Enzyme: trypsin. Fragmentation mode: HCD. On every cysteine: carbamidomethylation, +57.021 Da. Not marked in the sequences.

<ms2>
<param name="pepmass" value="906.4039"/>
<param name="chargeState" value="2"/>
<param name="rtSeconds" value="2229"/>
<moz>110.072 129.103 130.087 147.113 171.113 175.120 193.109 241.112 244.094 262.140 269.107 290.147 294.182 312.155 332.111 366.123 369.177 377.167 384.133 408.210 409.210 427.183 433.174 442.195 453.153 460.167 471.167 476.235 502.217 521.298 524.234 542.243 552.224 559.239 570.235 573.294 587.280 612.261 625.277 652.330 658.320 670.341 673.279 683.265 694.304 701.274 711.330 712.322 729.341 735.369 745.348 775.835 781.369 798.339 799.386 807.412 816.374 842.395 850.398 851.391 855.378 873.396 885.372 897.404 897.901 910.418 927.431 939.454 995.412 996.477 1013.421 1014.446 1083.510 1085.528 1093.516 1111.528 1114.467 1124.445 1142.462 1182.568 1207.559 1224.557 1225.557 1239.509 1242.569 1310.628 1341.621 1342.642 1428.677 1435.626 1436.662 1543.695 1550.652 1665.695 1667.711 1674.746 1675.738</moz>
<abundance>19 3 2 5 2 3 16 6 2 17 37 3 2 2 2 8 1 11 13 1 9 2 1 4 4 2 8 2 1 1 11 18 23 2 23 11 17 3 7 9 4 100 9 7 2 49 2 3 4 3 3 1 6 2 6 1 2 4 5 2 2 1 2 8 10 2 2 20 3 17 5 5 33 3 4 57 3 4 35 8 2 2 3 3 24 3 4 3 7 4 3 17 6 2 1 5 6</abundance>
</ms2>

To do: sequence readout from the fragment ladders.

The precursor has m/z 906.4039 and charge 2+, which gives a neutral mass of 1810.793 Da.

Beginning at water plus a proton (19.018), read the y ions from the C-terminus:
y1 147.113: +128.095 = K
y2 262.140: +115.027 = D
y3 377.167: +115.027 = D
y4 476.235: +99.068 = V
y5 573.294: +97.059 = P
y6 670.341: +97.047 = P
y7 799.386: +129.045 = E
y8 927.431: +128.045 = Q
y10 1111.528: +184.097 = a gap consistent with P + S
y11 1242.569: +131.041 = M
y12 1341.621: +99.052 = V
y14 1543.695: +202.074 = a gap consistent with A + M, or D + S
y15 1674.746: +131.051 = M
Beyond the last y ion, up to the whole peptide (MH+): 137.05 = H

The b-ion series, read from the N-terminus, with a start of 1.007 (one proton):
b2 269.107: +268.100 = a gap consistent with H + M
b3 384.133: +115.026 = D
b4 471.167: +87.034 = S
b5 570.235: +99.068 = V
b6 701.274: +131.039 = M
b7 798.339: +97.065 = P
b8 885.372: +87.033 = S
b9 1013.421: +128.049 = Q
b10 1142.462: +129.041 = E
b11 1239.509: +97.047 = P
b13 1435.626: +196.117 = a gap consistent with P + V
b14 1550.652: +115.026 = D
b15 1665.695: +115.043 = D
Beyond the last b ion, up to the whole peptide (MH+, less water): 128.09 = K

Peptide match HMDSVMPSQEPPVDDK; calc. mass 1810.787 Da.

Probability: 99%
Peak assignments: 110.072 H immonium | 129.103 y1-18 | 130.087 y1-17 | 147.113 y1 | 241.112 a2 | 262.140 y2 | 269.107 b2 | 294.182 internal PPV | 312.155 internal PVD | 366.123 b3-18 | 377.167 y3 | 384.133 b3 | 409.210 internal PPVD | 427.183 internal PVDD | 433.174 internal MDSV | 442.195 internal PSQE | 453.153 b4-18 | 471.167 b4 | 476.235 y4 | 524.234 internal PPVDD | 542.243 a5 | 552.224 b5-18 | 570.235 b5 | 573.294 y5 | 652.330 y6-18 | 670.341 y6 | 673.279 a6 | 683.265 b6-18 | 701.274 b6 | 775.835 b14^2 | 781.369 y7-18 | 798.339 b7 | 799.386 y7 | 885.372 b8 | 897.404 p-18^2 | 897.901 p-17^2 | 910.418 y8-17 | 927.431 y8 | 995.412 b9-18 | 996.477 y9-18 | 1013.421 b9 | 1093.516 y10-18 | 1111.528 y10 | 1114.467 a10 | 1124.445 b10-18 | 1142.462 b10 | 1224.557 y11-18 | 1225.557 y11-17 | 1239.509 b11 | 1242.569 y11 | 1341.621 y12 | 1428.677 y13 | 1435.626 b13 | 1543.695 y14 | 1550.652 b14 | 1665.695 b15 | 1674.746 y15 | 1675.738 y15 isotope